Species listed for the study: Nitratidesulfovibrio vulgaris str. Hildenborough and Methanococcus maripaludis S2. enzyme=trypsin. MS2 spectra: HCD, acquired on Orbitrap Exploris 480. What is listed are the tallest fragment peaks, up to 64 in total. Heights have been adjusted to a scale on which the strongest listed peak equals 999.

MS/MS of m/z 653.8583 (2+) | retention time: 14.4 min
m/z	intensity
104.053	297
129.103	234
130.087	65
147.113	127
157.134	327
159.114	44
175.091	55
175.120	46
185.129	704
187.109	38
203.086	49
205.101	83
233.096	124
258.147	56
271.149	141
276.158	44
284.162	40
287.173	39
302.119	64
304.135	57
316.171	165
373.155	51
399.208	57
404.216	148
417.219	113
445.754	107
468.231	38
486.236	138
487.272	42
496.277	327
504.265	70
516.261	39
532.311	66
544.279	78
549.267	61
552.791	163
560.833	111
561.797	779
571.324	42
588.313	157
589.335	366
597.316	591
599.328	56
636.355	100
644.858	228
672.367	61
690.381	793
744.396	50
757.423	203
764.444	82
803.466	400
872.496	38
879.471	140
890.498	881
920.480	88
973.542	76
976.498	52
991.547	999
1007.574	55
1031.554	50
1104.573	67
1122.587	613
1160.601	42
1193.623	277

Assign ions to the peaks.
104.053 (imm(M)), 129.103 (y1-H2O), 130.087 (y1-NH3), 147.113 (y1), 157.134 (a2), 175.091 (AM-CO internal), 185.129 (b2), 203.086 (AM internal), 205.101 (MT-CO internal), 233.096 (MT internal), 258.147 (y2-H2O), 276.158 (y2), 287.173 (TGK internal), 304.135 (AMT internal), 316.171 (b3), 399.208 (b4-H2O), 404.216 (y4), 417.219 (b4), 445.754 (y9^2), 486.236 (b5-H2O), 487.272 (y10-H2O^2), 496.277 (y10^2), 532.311 (y5), 552.791 (y11-H2O^2), 561.797 (y11^2), 571.324 (y6-H2O), 588.313 (y12-H2O^2), 589.335 (y6), 597.316 (y12^2), 599.328 (b6-H2O), 644.858 (precursor-H2O^2), 672.367 (y7-H2O), 690.381 (y7), 803.466 (y8), 872.496 (y9-H2O), 890.498 (y9), 973.542 (y10-H2O), 991.547 (y10), 1031.554 (b11), 1104.573 (y11-H2O), 1122.587 (y11), 1160.601 (b12), 1193.623 (y12)

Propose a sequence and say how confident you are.
* IAMTSITGKGAEK | 0.99

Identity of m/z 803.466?
The ion at m/z 803.466 is y8, corresponding to the last 8 residues (ITGKGAEK), charge 1+.